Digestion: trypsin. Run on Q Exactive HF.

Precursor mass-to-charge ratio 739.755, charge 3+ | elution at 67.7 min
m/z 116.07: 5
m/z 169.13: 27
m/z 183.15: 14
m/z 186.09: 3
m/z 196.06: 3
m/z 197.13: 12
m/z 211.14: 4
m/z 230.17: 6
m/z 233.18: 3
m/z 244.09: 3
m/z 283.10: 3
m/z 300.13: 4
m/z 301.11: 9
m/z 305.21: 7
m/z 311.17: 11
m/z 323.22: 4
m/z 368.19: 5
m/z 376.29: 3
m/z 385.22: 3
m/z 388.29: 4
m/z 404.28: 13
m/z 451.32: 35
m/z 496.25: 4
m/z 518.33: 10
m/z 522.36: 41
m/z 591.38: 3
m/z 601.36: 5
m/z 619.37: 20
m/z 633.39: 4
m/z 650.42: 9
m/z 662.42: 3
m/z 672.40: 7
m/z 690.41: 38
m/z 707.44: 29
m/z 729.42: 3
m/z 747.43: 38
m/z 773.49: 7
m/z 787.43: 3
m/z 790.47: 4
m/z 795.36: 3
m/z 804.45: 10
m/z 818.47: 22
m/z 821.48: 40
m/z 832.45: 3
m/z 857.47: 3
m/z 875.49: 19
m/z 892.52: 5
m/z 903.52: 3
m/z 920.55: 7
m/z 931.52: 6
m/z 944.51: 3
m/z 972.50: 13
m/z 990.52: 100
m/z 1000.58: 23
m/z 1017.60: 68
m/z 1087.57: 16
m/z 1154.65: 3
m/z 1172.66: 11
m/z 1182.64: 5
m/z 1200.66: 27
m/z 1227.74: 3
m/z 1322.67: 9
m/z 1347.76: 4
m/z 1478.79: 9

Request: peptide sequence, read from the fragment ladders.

Precursor: m/z 739.755; charge: 3+; neutral mass: 2216.243 Da.

The y series goes from the C-terminus, and its starting value is water plus a proton (19.018):
y1 451.32: +432.30 = K(+304.21)
y2 522.36: +71.04 = A
y3 650.42: +128.06 = Q
y4 707.44: +57.02 = G
y5 821.48: +114.04 = N
y6 920.55: +99.07 = V
y7 1017.60: +97.05 = P
y9 1227.74: +210.14 = maybe L/I + P; order not shown
End of the y ladder to MH+: 989.51 = a stretch of undetermined residues

b series from the N-terminal end, starting value H+ (1.007):
b1 404.28: +403.27 = V with the terminal +304.21
b2 518.33: +114.05 = N
b3 619.37: +101.04 = T
b4 690.41: +71.04 = A
b5 747.43: +57.02 = G
b6 818.47: +71.04 = A
b7 875.49: +57.02 = G
b8 990.52: +115.03 = D
b9 1087.57: +97.05 = P
b10 1200.66: +113.09 = L/I

The peptide [+304.2071]-VNTAGAGDPLPVNGQAK[+304.2071] is the match, with a theoretical mass of 2216.241 Da. These steps cannot tell L from I.

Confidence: confident, 99%
Annotated peaks: 169.13 (PV-CO internal); 183.15 (PL-CO internal); 186.09 (GQ internal); 197.13 (PV internal); 211.14 (PL internal); 244.09 (AGD internal); 300.13 (NGQ internal); 301.11 (GAGD internal); 305.21 (tag ion); 311.17 (PVN internal); 368.19 (PVNG internal); 376.29 (a1); 404.28 (b1); 451.32 (y1); 496.25 (PVNGQ internal); 518.33 (b2); 522.36 (y2); 591.38 (a3); 601.36 (b3-H2O); 619.37 (b3); 633.39 (y3-NH3); 650.42 (y3); 662.42 (a4); 672.40 (b4-H2O); 690.41 (b4); 707.44 (y4); 729.42 (b5-H2O); 747.43 (b5); 790.47 (a6); 804.45 (y5-NH3); 818.47 (b6); 821.48 (y5); 875.49 (b7); 903.52 (y6-NH3); 920.55 (y6); 972.50 (b8-H2O); 990.52 (b8); 1000.58 (y7-NH3); 1017.60 (y7); 1087.57 (b9); 1172.66 (a10); 1182.64 (b10-H2O); 1200.66 (b10); 1227.74 (y9)